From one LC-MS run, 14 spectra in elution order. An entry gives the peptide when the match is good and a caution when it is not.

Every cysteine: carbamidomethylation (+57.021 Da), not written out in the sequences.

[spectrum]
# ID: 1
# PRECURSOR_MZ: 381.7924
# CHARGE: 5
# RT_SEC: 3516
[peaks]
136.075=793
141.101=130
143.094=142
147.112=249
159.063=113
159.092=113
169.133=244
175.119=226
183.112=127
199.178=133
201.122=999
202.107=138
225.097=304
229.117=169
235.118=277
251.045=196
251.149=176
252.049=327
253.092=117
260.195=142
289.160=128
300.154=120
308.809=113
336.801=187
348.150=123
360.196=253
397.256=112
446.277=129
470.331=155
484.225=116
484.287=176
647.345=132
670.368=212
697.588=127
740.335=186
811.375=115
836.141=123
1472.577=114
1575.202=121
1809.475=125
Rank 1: ADLMKDHVEAFYSHLK with an M+1 precursor - 0.99
Formula: C86H130N22O25S | Matched intensity: 25% | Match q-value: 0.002 | Protein's organism: Nitrospira moscoviensis
Ions assigned: 136.075: Imm-Y | 147.112: y1 | 260.195: y2 | 289.160: y7(3+) | 300.154: b3 | 397.256: y3 | 484.287: y4 | 647.345: y5 | 811.375: b7

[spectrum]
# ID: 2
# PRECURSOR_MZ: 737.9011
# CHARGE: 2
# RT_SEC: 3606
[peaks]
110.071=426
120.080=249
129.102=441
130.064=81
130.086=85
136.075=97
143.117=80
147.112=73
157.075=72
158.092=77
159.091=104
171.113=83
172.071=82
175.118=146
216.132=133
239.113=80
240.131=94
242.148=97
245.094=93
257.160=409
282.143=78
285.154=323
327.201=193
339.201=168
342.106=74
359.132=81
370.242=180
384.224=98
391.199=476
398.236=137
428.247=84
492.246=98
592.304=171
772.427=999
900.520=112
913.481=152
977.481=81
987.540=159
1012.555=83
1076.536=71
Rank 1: GGGLLVVDVTATPM[Oxidation]K with an M+1 precursor - 0.98
Formula: C64H112N16O21S | Matched intensity: 39% | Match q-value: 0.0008 | Protein's organism: Nitrospira moscoviensis
Ions assigned: 129.102: y1-H2O | 130.086: y1-NH3 | 147.112: y1 | 172.071: b3 | 257.160: a4 | 285.154: b4 | 327.201: y3-CH4SO | 370.242: a5 | 391.199: y3 | 398.236: b5 | 428.247: y4-CH4SO | 492.246: y4 | 1012.555: y10-CH4SO

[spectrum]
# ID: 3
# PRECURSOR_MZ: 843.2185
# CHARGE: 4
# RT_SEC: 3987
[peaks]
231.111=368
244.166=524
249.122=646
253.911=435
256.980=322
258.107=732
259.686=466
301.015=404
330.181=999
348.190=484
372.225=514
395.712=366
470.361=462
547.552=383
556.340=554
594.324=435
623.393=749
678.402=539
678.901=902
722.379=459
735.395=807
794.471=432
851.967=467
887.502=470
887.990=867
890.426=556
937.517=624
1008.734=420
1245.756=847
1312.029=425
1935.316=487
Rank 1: FTVLIKPEPAAAGEAVADVDQPPKPAAALKQPK with an M+2 precursor - 0.90
Formula: C154H251N39O45 | Matched intensity: 51% | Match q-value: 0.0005 | Protein's organism: Nitrospira moscoviensis
Ions assigned: 231.111: b2-H2O | 244.166: y2 | 249.122: b2 | 258.107: AGE internal | 330.181: b3-H2O | 348.190: b3 | 372.225: y3 | 556.340: b5-H2O | 623.393: y12(2+) | 678.901: y13-NH3(2+) | 794.471: y15(2+) | 851.967: y16(2+) | 887.502: y17(2+) | 1245.756: y12

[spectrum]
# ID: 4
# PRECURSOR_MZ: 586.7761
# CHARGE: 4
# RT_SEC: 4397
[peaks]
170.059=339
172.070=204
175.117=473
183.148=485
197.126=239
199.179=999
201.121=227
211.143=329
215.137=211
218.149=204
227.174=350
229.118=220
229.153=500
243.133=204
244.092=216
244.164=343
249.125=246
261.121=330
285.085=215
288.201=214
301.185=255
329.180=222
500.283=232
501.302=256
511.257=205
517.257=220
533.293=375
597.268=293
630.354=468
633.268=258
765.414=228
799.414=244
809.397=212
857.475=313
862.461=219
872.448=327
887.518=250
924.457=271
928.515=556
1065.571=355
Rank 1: KLHESFGFSCQPCLFDLEK with an M+2 precursor - 0.55
Ions assigned: 511.257: y8(2+) | 517.257: b9(2+) | 597.268: b10(2+) | 799.414: b7 | 924.457: y7

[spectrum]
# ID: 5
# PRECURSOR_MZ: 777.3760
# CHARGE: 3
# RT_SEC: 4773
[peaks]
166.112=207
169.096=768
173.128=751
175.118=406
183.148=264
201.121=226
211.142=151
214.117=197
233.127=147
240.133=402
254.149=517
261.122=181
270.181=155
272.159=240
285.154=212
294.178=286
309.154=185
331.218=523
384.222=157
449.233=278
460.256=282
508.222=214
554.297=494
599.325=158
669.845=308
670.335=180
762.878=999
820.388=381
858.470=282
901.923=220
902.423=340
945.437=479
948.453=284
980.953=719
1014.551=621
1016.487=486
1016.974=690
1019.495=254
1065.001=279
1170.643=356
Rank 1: SLPAASYDWSSGAYGLSLGDRR with an M+1 precursor - 0.99
Formula: C102H153N29O34 | Matched intensity: 61% | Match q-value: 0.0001 | Protein's organism: Nitrospira moscoviensis
Ions assigned: 166.112: y2(2+) | 169.096: PA internal | 173.128: a2 | 175.118: y1 | 183.148: LP-CO internal | 201.121: b2 | 211.142: LP internal | 240.133: PAA internal | 270.181: a3 | 331.218: y2 | 554.297: y10(2+) | 599.325: y5-NH3 | 669.845: y13(2+) | 762.878: y14(2+) | 820.388: y15(2+) | 901.923: y16(2+) | 902.423: y16(2+) 13C | 945.437: y17(2+) | 980.953: y18(2+) | 1016.487: y19(2+) | 1065.001: y20(2+)

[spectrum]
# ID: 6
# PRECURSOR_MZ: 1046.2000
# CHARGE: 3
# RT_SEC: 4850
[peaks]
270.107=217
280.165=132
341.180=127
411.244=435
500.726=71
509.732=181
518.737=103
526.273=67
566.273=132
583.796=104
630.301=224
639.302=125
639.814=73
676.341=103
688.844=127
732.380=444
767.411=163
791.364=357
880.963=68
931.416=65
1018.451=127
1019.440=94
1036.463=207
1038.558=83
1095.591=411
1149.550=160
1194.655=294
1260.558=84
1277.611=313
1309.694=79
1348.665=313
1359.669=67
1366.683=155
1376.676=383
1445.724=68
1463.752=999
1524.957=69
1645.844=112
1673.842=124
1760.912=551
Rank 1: QYRVEN[Deamidated]GSTIQVPSLPGDVGGTIQLDHVR - 0.95
Formula: C135H218N40O46 | Matched intensity: 83% | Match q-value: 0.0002 | Protein's organism: Nitrospira moscoviensis
Ions assigned: 270.107: PGD internal | 411.244: y3 | 509.732: b9-H2O(2+) | 518.737: b9(2+) | 526.273: y4 | 566.273: b10-H2O(2+) | 630.301: b11-H2O(2+) | 639.302: b11(2+) | 676.341: b5 | 688.844: b12(2+) | 732.380: y14(2+) | 767.411: y6 | 791.364: b6 | 880.963: y17(2+) | 1018.451: b9-H2O | 1019.440: b9-NH3 | 1036.463: b9 | 1038.558: y9 | 1095.591: y10 | 1149.550: b10 | 1194.655: y11 | 1277.611: b11 | 1309.694: y12 | 1376.676: b12 | 1463.752: y14 | 1645.844: y16-H2O | 1673.842: b15 | 1760.912: y17

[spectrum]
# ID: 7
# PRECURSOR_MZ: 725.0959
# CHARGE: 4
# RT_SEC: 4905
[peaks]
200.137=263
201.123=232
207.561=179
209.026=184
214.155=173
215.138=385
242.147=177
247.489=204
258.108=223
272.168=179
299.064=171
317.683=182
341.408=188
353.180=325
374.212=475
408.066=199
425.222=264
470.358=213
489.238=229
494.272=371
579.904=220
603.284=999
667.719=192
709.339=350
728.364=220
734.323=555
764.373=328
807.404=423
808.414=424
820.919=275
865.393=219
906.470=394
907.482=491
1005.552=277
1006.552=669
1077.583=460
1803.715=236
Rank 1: KLDHPALTPDETHALIYDMMNDAQR with an M+2 precursor - 0.90
Formula: C124H195N35O41S2 | Matched intensity: 25% | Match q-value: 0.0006 | Protein's organism: Nitrospira moscoviensis
Ions assigned: 374.212: y3 | 489.238: y4 | 494.272: b4 | 603.284: y5 | 728.364: b13(2+) | 734.323: y6

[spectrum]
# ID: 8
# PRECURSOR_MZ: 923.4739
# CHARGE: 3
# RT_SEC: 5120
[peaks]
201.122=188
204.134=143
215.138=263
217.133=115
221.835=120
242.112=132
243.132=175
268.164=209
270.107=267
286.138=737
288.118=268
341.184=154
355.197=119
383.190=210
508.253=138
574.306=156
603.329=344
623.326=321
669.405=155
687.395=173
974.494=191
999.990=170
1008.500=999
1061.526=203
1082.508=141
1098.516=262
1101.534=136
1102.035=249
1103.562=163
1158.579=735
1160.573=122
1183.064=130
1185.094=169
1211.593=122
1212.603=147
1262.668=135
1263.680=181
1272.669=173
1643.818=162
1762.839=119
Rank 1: GLDIPSVSHVVNYDLPSSAEIYVHR with an M+1 precursor - 0.90
Formula: C124H191N33O39 | Matched intensity: 35% | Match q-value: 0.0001 | Protein's organism: Nitrospira moscoviensis
Ions assigned: 270.107: SAE-H2O internal | 286.138: b3 | 288.118: SAE internal | 574.306: y4 | 687.395: y5 | 974.494: y8 | 999.990: y17(2+) | 1061.526: y9 | 1158.579: y10 | 1185.094: y21(2+) | 1762.839: y15

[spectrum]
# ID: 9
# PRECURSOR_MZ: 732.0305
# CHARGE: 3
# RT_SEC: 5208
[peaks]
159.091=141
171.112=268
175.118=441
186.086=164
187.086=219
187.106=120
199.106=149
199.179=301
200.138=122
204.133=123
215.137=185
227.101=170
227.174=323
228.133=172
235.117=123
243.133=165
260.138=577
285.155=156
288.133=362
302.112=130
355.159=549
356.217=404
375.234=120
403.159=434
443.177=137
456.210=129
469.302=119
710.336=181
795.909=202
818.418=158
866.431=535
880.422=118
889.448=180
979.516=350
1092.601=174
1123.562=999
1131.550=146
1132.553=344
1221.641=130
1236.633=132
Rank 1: TWDVTPEQLPHALQELCR with an M+1 precursor - 0.90
Formula: C96H149N27O30S | Matched intensity: 42% | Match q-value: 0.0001 | Protein's organism: Nitrospira moscoviensis
Ions assigned: 159.091: Imm-W | 175.118: y1 | 260.138: a2 | 288.133: b2 | 355.159: PEQ internal | 403.159: b3 | 795.909: y13(2+) | 818.418: y6 | 889.448: y7 | 1123.562: y9 | 1236.633: y10

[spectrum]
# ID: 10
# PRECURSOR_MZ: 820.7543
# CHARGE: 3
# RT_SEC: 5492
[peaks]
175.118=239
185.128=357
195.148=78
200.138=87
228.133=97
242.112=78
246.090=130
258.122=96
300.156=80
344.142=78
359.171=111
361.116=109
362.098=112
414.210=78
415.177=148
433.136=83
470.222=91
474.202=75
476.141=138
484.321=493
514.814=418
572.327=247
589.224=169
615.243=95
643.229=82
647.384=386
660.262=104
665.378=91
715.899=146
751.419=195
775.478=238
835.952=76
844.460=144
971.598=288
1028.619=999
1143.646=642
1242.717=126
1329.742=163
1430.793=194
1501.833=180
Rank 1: AIDDMNLWATSVN[Deamidated]GPVKYPVIR - 0.99
Formula: C111H174N28O33S | Matched intensity: 92% | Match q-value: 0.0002 | Protein's organism: Nitrospira moscoviensis
Ions assigned: 175.118: y1 | 185.128: b2 | 200.138: NL-CO internal | 228.133: NL internal | 246.090: MN internal | 258.122: WA internal | 300.156: b3 | 344.142: IDD internal | 359.171: MNL internal | 361.116: DMN internal | 362.098: DDM internal | 414.210: NLW internal | 415.177: b4 | 474.202: DMNL internal | 476.141: DDMN internal | 484.321: y4 | 514.814: y9(2+) | 572.327: y10(2+) | 643.229: b6-NH3 | 647.384: y5 | 660.262: b6 | 665.378: y12(2+) | 715.899: y13(2+) | 751.419: y14(2+) | 775.478: y6 | 835.952: y15-NH3(2+) | 844.460: y15(2+) | 971.598: y8 | 1028.619: y9 | 1143.646: y10 | 1242.717: y11 | 1329.742: y12 | 1430.793: y13 | 1501.833: y14

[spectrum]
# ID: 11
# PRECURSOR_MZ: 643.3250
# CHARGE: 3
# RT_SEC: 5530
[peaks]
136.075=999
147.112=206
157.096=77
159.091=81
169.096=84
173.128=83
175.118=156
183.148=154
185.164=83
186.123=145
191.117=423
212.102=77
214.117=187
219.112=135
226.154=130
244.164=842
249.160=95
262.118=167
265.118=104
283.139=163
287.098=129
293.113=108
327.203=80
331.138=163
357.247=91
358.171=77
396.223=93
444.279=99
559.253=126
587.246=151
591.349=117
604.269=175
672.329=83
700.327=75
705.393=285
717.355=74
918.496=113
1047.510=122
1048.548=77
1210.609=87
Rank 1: AFGDNVLYENVNFSLPK with an M+1 precursor - 0.99
Formula: C89H131N21O27 | Matched intensity: 73% | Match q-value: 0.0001 | Protein's organism: Nitrospira moscoviensis
Ions assigned: 136.075: Imm-Y | 147.112: y1 | 186.123: NV-CO internal | 191.117: a2 | 214.117: NV internal | 219.112: b2 | 226.154: y2-H2O | 244.164: y2 | 262.118: NF internal | 265.118: YE-CO internal | 287.098: GDN internal | 293.113: YE internal | 327.203: NVL internal | 357.247: y3 | 444.279: y4 | 587.246: b6-NH3 | 591.349: y5 | 604.269: b6 | 700.327: b7-NH3 | 705.393: y6 | 717.355: b7 | 918.496: y8 | 1210.609: y10

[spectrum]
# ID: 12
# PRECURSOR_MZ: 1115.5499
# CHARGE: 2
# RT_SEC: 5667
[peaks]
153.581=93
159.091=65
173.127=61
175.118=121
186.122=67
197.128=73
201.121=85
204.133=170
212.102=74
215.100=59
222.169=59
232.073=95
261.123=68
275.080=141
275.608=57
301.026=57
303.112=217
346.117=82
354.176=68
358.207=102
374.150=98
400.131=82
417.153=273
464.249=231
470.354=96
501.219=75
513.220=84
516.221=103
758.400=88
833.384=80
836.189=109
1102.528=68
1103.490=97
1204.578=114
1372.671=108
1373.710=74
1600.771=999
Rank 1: VNCAALPMGLVESELFGHER with an M+1 precursor - 0.85
Formula: C96H153N27O30S2 | Matched intensity: 49% | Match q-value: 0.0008 | Protein's organism: Nitrospira moscoviensis
Ions assigned: 175.118: y1 | 186.122: a2 | 303.112: CAA internal | 346.117: NCA internal | 374.150: b3 | 417.153: NCAA internal | 516.221: b5 | 758.400: y6 | 1103.490: y9 | 1372.671: y12 | 1600.771: y14

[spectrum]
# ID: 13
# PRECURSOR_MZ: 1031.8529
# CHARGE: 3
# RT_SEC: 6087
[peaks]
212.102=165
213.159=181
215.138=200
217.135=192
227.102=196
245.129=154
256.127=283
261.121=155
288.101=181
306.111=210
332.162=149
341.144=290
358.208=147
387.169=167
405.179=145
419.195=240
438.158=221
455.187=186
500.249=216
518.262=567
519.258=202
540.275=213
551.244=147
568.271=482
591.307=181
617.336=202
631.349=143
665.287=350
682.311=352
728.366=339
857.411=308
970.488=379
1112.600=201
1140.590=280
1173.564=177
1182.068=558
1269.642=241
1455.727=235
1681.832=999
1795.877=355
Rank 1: VSSMIVLPGGENINPESVEAVLEHSESIR with an M+1 precursor - 0.90
Formula: C132H218N36O47S | Matched intensity: 79% | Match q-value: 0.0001 | Protein's organism: Nitrospira moscoviensis
Ions assigned: 212.102: NP internal | 213.159: IV internal | 217.135: MI-CO internal | 227.102: PE internal | 245.129: MI internal | 256.127: b3-H2O | 288.101: SSM-H2O internal | 306.111: SSM internal | 332.162: SMI internal | 341.144: NPE internal | 358.208: y3-NH3 | 387.169: b4-H2O | 405.179: b4 | 419.195: SSMI internal | 455.187: PGGEN internal | 500.249: b5-H2O | 518.262: b5 | 568.271: PGGENI internal | 591.307: y5 | 617.336: b6 | 728.366: y6 | 857.411: y7 | 970.488: y8 | 1140.590: y10 | 1173.564: y22-NH3(2+) | 1182.068: y22(2+) | 1269.642: y11 | 1455.727: y13 | 1681.832: y15 | 1795.877: y16

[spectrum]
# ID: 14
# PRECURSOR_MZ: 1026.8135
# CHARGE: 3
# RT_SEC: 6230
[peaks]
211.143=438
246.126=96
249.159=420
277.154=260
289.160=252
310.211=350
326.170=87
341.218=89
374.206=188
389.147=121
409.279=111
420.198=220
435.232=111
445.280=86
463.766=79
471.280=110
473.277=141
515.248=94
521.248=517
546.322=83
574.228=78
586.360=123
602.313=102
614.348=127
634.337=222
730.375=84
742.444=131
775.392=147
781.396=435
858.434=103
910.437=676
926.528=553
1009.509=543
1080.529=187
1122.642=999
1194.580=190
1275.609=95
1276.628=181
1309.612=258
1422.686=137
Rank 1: LYPIVYEQQSDSACLDNAVEFLTMGGR with an M+2 precursor - 0.95
Formula: C134H206N34O45S2 | Matched intensity: 62% | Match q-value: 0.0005 | Protein's organism: Nitrospira moscoviensis
Ions assigned: 211.143: PI internal | 249.159: a2 | 277.154: b2 | 289.160: y3 | 310.211: PIV internal | 374.206: b3 | 389.147: CLD internal | 420.198: y4 | 521.248: y5 | 586.360: b5 | 602.313: PIVYE internal | 634.337: y6 | 730.375: PIVYEQ internal | 781.396: y7 | 910.437: y8 | 1009.509: y9 | 1080.529: y10 | 1194.580: y11 | 1309.612: y12 | 1422.686: y13

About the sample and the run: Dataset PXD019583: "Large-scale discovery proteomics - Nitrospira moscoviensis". Sample organism: Nitrospira moscoviensis. Recorded for this sample: run type: fraction series; strain: M-1; genome: NZ_CP011801.1; material: cells; medium: NOB mineral salts medium with nitrite; setting: membrane bioreactor, steady state; extract: soluble protein fraction, high pH reversed-phase fractionated; fraction: high pH fraction 6. The peptides result from digestion with trypsin. The experiment used Q Exactive as its mass spectrometer.